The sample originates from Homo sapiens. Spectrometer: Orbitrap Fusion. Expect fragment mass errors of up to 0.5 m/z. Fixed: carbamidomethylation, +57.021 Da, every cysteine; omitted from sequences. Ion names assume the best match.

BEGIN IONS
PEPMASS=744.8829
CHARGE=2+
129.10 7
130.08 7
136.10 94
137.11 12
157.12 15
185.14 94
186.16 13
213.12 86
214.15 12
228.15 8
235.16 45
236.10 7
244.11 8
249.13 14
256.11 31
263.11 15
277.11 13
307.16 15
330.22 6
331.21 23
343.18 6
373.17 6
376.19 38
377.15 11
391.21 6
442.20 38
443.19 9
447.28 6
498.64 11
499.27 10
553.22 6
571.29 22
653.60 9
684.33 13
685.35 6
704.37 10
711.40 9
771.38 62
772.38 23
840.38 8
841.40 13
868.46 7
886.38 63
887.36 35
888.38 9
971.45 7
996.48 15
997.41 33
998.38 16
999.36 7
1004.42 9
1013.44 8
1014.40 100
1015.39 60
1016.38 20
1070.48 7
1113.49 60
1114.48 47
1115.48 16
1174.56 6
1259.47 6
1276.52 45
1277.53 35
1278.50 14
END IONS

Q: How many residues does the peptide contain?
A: Residue count: 13.

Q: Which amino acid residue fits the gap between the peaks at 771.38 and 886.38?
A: A residue mass of 115.03, that of aspartate (D), matches the observed gap of 115.00.

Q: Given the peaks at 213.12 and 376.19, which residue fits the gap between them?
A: The peaks are 163.07 apart, matching tyrosine (Y) with residue mass 163.06.

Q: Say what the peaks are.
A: 136.10 Imm-Y; 185.14 y1 or a2; 213.12 b2; 256.11 y2; 343.18 y6++; 376.19 b3; 377.15 b3 isotope; 442.20 y4; 443.19 y4 isotope; 447.28 a4; 553.22 y5-H2O; 571.29 y5; 684.33 y6; 685.35 y6 isotope; 771.38 y7; 772.38 y7 isotope; 868.46 y8-H2O; 886.38 y8; 887.36 y8 isotope; 996.48 y9-H2O; 997.41 y9-NH3; 998.38 y9-NH3 isotope; 1014.40 y9; 1015.39 y9 isotope; 1113.49 y10; 1114.48 y10 isotope; 1259.47 y11-NH3; 1276.52 y11; 1277.53 y11 isotope

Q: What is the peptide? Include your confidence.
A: VLYVQDSLEGEAR[Label:13C(6)15N(4)] - 99%

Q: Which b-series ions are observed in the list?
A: b2 and b3.

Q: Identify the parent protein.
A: Prolyl endopeptidase (PREP, P48147), residues 99 to 111.